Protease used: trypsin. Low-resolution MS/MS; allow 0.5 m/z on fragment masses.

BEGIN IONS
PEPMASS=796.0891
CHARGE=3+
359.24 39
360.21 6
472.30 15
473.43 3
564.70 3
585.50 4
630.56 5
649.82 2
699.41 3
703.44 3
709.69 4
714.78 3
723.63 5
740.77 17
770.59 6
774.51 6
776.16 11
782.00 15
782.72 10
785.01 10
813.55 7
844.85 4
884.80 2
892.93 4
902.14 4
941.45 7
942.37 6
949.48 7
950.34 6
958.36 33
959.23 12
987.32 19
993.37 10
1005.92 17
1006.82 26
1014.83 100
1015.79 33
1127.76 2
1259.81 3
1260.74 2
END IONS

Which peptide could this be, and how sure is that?
FDVQLKDLEK[Carbamyl]WQNNLLPSR
Confidence: good, 85%

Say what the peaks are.
1014.83 b16^2+, 359.24 y3, 958.36 b15^2+, 1005.92 b16-H2O^2+ or b16-NH3^2+, 472.30 y4, 813.55 y7, 360.21 y3 isotope, 723.63 b11^2+, 630.56 b10^2+, 585.50 y5, 564.70 y9^2+, 473.43 y4 isotope, 699.41 y6, 1259.81 b10, 1127.76 y9, 1260.74 b10 isotope